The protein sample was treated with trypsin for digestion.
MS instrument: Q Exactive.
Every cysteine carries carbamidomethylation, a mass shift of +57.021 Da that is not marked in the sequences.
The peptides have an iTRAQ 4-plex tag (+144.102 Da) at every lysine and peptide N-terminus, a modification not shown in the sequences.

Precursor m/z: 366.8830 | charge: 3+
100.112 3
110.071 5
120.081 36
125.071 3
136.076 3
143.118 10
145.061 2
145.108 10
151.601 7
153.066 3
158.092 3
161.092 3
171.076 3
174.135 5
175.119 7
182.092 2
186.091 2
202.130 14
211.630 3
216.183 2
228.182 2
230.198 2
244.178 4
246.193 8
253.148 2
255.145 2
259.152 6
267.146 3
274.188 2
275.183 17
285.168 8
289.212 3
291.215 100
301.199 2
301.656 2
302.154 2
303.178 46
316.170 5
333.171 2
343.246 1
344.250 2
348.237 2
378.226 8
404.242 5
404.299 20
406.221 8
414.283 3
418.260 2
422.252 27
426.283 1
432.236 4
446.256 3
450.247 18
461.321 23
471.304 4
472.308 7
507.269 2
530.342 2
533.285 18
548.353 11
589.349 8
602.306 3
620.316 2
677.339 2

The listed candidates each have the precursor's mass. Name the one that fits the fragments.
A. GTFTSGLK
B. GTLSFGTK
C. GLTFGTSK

The answer is A, GTFTSGLK. Ion matches (b and y): 7 for A, 3 for B and 2 for C.

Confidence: 0.99
Identified fragments:
  120.081 immonium F
  145.061 internal-SG
  145.108 whole tag
  174.135 a1
  202.130 b1
  274.188 y1-NH3
  275.183 a2
  285.168 b2-H2O
  291.215 y1
  303.178 b2
  404.299 y2
  422.252 a3
  432.236 b3-H2O
  450.247 b3
  461.321 y3
  530.342 y4-H2O
  533.285 b4-H2O
  548.353 y4
  620.316 b5-H2O
  677.339 b6-H2O